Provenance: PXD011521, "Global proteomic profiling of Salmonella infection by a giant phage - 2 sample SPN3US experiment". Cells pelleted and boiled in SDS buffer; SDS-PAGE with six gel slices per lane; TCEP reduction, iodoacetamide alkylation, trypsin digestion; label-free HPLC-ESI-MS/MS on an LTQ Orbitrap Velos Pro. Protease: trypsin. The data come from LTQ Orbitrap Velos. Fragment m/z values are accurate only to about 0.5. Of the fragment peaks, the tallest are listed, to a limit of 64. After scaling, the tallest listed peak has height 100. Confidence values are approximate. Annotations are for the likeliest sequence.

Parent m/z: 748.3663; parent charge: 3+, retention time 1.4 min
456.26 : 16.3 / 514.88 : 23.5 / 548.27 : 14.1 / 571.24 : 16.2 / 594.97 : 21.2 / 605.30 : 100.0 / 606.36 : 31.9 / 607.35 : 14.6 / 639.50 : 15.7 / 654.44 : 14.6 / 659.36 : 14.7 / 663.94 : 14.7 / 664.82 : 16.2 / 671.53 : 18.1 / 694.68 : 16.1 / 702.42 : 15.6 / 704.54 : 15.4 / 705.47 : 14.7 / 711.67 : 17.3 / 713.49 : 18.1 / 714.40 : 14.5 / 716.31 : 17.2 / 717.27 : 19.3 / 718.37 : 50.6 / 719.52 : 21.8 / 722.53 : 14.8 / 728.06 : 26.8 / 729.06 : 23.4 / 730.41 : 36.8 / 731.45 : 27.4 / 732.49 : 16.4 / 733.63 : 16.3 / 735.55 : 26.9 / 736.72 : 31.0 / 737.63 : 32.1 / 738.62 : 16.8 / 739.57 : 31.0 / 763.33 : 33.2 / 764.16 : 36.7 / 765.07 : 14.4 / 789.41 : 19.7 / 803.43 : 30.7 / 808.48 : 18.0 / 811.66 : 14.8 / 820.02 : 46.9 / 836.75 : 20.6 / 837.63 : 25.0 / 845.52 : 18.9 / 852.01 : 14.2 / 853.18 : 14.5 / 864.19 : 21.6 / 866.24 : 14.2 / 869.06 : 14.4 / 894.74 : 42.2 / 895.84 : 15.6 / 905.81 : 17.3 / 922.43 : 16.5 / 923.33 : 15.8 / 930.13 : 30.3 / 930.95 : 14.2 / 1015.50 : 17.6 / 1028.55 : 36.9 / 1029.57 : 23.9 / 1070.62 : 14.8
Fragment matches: 456.26 [b5], 514.88 [b11 2+], 548.27 [y4], 571.24 [b6 or b12 2+], 605.30 [y5], 606.36 [y5 13C], 671.53 [b14 2+], 716.31 [y13 2+], 718.37 [y6], 719.52 [y6 13C], 728.06 [b15 2+], 763.33 [b16 2+], 789.41 [y7], 808.48 [y15 2+], 820.02 [b17 2+], 894.74 [y17 2+], 930.13 [y18 2+], 1028.55 [b11], 1029.57 [b11 13C]
Peptide candidates:
1. GDVLADGPSTDLGE[Methyl]LALGQNMR (prob. 0.30)
Measured neutral mass: 2242.077 Da